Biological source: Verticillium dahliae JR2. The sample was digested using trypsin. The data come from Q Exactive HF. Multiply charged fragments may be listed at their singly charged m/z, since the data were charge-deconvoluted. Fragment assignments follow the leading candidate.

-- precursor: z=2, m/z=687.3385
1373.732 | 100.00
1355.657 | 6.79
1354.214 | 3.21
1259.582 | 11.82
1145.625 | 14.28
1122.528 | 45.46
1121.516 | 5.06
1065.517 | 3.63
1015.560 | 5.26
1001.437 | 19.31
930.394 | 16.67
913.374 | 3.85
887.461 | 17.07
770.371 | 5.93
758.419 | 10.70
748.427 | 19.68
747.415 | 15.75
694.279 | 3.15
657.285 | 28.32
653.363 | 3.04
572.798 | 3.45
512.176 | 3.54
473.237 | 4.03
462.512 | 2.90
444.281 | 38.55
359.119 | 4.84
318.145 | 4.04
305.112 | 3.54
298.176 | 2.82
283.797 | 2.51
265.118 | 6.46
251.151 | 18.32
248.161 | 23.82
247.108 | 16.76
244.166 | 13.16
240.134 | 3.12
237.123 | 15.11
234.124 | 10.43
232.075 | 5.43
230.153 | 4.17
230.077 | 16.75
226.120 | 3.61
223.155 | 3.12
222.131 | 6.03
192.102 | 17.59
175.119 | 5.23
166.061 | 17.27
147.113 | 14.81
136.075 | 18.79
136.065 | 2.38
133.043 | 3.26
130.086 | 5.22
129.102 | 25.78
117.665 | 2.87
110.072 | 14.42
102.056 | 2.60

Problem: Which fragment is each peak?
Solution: 147.11 is y1 | 248.16 is y2 | 444.28 is y4 | 758.42 is y6 | 887.46 is y7 | 1015.56 is y8 | 572.80 is y9++ | 230.08 is b2 | 359.12 is b3 | 930.39 is b7 | 129.10 is y1-H2O | 130.09 is y1-NH3 | 230.15 is y2-H2O | 913.37 is b7-NH3 | 298.18 is int PVT | 102.06 is immonium E

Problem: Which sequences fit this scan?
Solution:
* NDEKEWQPVTK - 99%